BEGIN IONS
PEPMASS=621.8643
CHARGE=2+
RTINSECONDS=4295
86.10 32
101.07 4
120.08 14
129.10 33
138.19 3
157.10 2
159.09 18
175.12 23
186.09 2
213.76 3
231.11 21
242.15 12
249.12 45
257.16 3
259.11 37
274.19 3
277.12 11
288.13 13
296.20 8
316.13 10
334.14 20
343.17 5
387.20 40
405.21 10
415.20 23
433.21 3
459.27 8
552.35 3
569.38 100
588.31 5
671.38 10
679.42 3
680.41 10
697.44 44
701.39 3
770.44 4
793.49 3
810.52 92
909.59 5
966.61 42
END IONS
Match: EFGVLQPVVVR (0.99)
Elemental formula: C58H95N15O15; Precursor mass error: +0.7 ppm; Bond coverage: 7 of 10; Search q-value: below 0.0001; Measured neutral mass: 1241.714 Da
Peak annotations: 86.10 (L/I immonium), 101.07 (Q immonium), 120.08 (F immonium), 129.10 (int GV-CO), 157.10 (int GV), 175.12 (y1), 242.15 (int LQ), 249.12 (a2), 257.16 (y2-NH3), 259.11 (b2-H2O), 274.19 (y2), 277.12 (b2), 296.20 (int PVV), 316.13 (b3-H2O), 334.14 (b3), 405.21 (a4), 415.20 (b4-H2O), 433.21 (b4), 552.35 (y5-NH3), 569.38 (y5), 680.41 (y6-NH3), 697.44 (y6), 793.49 (y7-NH3), 810.52 (y7), 909.59 (y8), 966.61 (y9)

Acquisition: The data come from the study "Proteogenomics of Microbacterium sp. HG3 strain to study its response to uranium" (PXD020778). Sample organism: Microbacterium sp. The sample was digested using trypsin. For these measurements the instrument was Q Exactive HF.